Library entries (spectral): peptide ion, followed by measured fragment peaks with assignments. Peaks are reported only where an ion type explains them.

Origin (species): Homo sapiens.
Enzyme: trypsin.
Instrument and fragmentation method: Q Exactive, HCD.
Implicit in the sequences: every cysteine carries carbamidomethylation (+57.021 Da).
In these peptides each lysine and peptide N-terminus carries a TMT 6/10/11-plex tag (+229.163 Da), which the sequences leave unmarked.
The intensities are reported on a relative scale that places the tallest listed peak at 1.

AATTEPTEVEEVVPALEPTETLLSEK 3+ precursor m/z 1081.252
```text
	[102.055, 0.19] imm(E)
	[141.102, 0.09] int(PA-CO)
	[169.098, 0.26] int(PA)
	[181.098, 0.15] int(PT-H2O)
	[199.108, 0.10] int(PT)
	[201.124, 0.08] int(LS)
	[229.119, 0.19] int(EV)
	[230.171, 0.65] tag ion
	[241.083, 0.09] int(EE-H2O)
	[259.093, 0.21] int(EE)
	[282.182, 0.10] int(PAL)
	[310.140, 0.12] int(TEP-H2O)
	[328.151, 0.18] int(TEP)
	[358.161, 0.16] int(EVE)
	[376.277, 0.50] y1+
	[505.318, 0.10] y2+
	[556.266, 0.09] int(PTEVE)
	[574.341, 0.15] b4+
	[592.351, 0.56] y3+
	[703.384, 1.00] b5+
	[705.435, 0.20] y4+
	[818.515, 0.09] y5+
	[883.463, 0.09] b7-H2O+
	[901.492, 0.12] b7+
	[919.575, 0.13] y6+
	[1030.528, 0.53] b8+
	[1129.602, 0.25] b9+
	[1246.714, 0.50] y9+
	[1375.755, 0.10] y10+
	[1376.720, 0.09] y23-NH3++
	[1387.695, 0.20] b11+
	[1486.742, 0.12] b12+
	[1656.927, 0.45] y13+
```
Chance of being right: 99%

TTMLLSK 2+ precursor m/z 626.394
```text
	[230.171, 1.00] tag ion
	[303.224, 0.04] a1+
	[331.215, 0.08] b1+
	[376.276, 0.26] y1+
	[432.267, 0.07] b2+
	[463.309, 0.16] y2+
	[535.314, 0.04] a3+
	[563.307, 0.14] b3+
	[576.395, 0.08] y3+
	[617.388, 0.03] precursor-H2O++
	[648.396, 0.03] a4+
	[676.391, 0.20] b4+
	[689.473, 0.06] y4+
	[789.477, 0.09] b5+
	[820.516, 0.05] y5+
	[876.520, 0.06] b6+
	[921.560, 0.06] y6+
```
Chance of being right: 99%

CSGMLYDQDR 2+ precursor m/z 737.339
```text
	[101.071, 0.12] imm(Q)
	[112.087, 0.10] imm(R-NH3)
	[133.043, 0.12] imm(C(cam))
	[136.076, 0.97] imm(Y)
	[158.093, 0.13] y1-NH3+
	[175.119, 0.58] y1+
	[230.171, 1.00] tag ion
	[362.207, 0.09] a1+
	[390.202, 0.10] b1+
	[418.205, 0.39] y3+
	[534.254, 0.13] b3+
	[665.297, 0.22] b4+
	[778.383, 0.18] b5+
	[1056.471, 0.15] b7+
	[1084.480, 0.08] y9+
```
Chance of being right: 99%

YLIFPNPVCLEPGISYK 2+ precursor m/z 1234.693
```text
	[120.081, 0.03] imm(F)
	[212.103, 0.11] int(PN)
	[230.171, 0.52] tag ion
	[274.122, 0.03] int(CL)
	[309.156, 0.03] int(PNP)
	[357.159, 0.06] int(PVC)
	[365.240, 0.14] a1+
	[376.276, 0.25] y1+
	[393.234, 0.48] b1+
	[403.162, 0.03] int(CLE)
	[408.225, 0.06] int(PNPV)
	[470.244, 0.04] int(PVCL)
	[478.325, 0.14] a2+
	[506.319, 0.89] b2+
	[539.342, 0.12] y2+
	[568.254, 0.03] int(PNPVC)
	[591.406, 0.13] a3+
	[599.287, 0.07] int(PVCLE)
	[619.403, 0.91] b3+
	[626.371, 0.28] y3+
	[738.478, 0.15] a4+
	[766.471, 0.60] b4+
	[796.476, 0.04] y5+
	[875.513, 0.03] y6-H2O+
	[893.531, 1.00] y6+
	[977.568, 0.17] b6+
	[1004.568, 0.07] y7-H2O+
	[1022.573, 0.13] y7+
	[1135.658, 0.07] y8+
	[1295.690, 0.13] y9+
	[1491.811, 0.14] y11+
	[1575.852, 0.04] b11+
	[1702.909, 0.13] y13+
```
Chance of being right: 99%

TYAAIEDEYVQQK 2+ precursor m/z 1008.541
```text
	[136.076, 0.14] imm(Y)
	[230.171, 1.00] tag ion
	[303.225, 0.11] a1+
	[331.219, 0.24] b1+
	[376.277, 0.49] y1+
	[466.286, 0.08] a2+
	[494.282, 0.23] b2+
	[504.335, 0.20] y2+
	[537.328, 0.10] a3+
	[565.320, 0.31] b3+
	[608.364, 0.06] a4+
	[615.374, 0.08] y3-NH3+
	[632.396, 0.28] y3+
	[636.357, 0.42] b4+
	[714.439, 0.08] y4-NH3+
	[731.463, 0.15] y4+
	[749.444, 0.20] b5+
	[878.490, 0.12] b6+
	[894.526, 0.10] y5+
	[993.512, 0.22] b7+
	[999.533, 0.08] precursor-H2O++
	[1000.043, 0.16] precursor-H2O++ M+1
	[1023.569, 0.12] y6+
	[1122.559, 0.16] b8+
	[1138.601, 0.10] y7+
	[1267.641, 0.15] y8+
	[1285.629, 0.14] b9+
	[1380.718, 0.08] y9+
	[1384.694, 0.11] b10+
	[1451.768, 0.09] y10+
```
Chance of being right: 99%

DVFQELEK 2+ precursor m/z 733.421
```text
	[101.072, 0.07] imm(Q)
	[102.055, 0.10] imm(E)
	[120.081, 0.11] imm(F)
	[230.171, 1.00] tag ion
	[345.198, 0.77] b1+
	[376.276, 0.72] y1+
	[416.272, 0.21] a2+
	[444.266, 0.34] b2+
	[505.320, 0.23] y2+
	[563.343, 0.08] a3+
	[591.335, 0.25] b3+
	[618.404, 0.25] y3+
	[691.401, 0.08] a4+
	[719.392, 0.24] b4+
	[724.417, 0.07] precursor-H2O++
	[724.911, 0.10] precursor-NH3++
	[747.447, 0.19] y4+
	[820.437, 0.10] a5+
	[848.435, 0.39] b5+
	[858.486, 0.07] y5-NH3+
	[875.511, 0.14] y5+
	[961.523, 0.15] b6+
	[1022.577, 0.20] y6+
	[1090.564, 0.16] b7+
	[1121.645, 0.13] y7+
```
Chance of being right: 99%